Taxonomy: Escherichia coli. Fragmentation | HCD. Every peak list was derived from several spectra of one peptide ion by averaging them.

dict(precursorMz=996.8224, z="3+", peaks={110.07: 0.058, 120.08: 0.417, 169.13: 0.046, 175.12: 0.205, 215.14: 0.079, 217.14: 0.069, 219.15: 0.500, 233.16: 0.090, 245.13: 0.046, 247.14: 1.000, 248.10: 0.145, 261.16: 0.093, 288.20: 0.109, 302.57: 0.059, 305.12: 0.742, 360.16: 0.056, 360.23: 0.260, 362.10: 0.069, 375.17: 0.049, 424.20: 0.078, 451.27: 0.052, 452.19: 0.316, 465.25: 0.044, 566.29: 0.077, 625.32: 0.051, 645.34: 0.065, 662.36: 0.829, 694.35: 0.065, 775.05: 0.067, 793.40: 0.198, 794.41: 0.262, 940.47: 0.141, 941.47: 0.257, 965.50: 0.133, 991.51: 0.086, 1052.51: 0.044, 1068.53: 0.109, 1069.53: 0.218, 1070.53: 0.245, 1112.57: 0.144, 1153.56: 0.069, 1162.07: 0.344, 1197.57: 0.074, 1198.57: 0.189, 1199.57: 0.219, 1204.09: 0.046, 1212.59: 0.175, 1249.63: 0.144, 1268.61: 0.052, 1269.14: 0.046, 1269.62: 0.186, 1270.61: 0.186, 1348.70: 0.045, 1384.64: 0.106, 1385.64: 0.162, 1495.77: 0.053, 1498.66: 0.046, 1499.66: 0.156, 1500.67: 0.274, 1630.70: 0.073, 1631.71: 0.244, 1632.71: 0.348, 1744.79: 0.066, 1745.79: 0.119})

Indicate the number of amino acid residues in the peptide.
27 residues.

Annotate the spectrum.
imm. H (110.07) | imm. F (120.08) | b2 (248.10) | b3 (305.12) | a4 (424.20) | b4 (452.19) | y4 (465.25) | y5 (566.29) | y11++ (625.32) | y6 (694.35) | y9 (965.50) | y18++ (991.51) | y10 (1112.57) | y21-NH3++ (1153.56) | y21++ (1162.07) | y22-NH3++ (1204.09) | y22++ (1212.59) | y11 (1249.63) | y23++ (1269.14) | y12 (1348.70) | y13 (1495.77)

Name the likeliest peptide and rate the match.
[Carbamyl]-GFGFITPEDGSKDVFVHFSAIQTNGFK
P(correct): 99%
Also possible: none

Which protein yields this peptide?
Cold shock-like protein CspE (cspE, P0A972), residues 16 to 42.